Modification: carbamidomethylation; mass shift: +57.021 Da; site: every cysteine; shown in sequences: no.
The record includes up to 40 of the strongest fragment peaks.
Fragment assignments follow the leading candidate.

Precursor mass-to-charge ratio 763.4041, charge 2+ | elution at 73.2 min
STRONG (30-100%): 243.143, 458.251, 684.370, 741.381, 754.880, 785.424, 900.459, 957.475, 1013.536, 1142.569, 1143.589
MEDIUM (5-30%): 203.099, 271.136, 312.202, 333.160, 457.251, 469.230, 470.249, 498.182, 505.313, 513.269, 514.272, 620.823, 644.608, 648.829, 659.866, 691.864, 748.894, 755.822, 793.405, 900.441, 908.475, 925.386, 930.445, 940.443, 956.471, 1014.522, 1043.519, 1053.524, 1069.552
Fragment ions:
y4 457.251
b4 513.269
y6 684.370
b6 741.381
y7 785.424
y8 900.459
b8 956.471
y9 1013.536
b9 1069.552
y10 1142.569
Match: (+26.02)-PFLELDTNLPANR [0.85]
Mods: an acetaldehyde adduct on the N-terminus
Theoretical neutral mass: 1524.7936 Da
Bond coverage: 7 of 12
Observed mass: 1524.794 Da
Order not shown by the fragments: P1-L3, P10-R13

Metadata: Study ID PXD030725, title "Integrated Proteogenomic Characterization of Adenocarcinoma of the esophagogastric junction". Species: Homo sapiens. Sample details: material: esophagogastric junction tissue. Digestion: trypsin. Mass spectrometer: autoflex.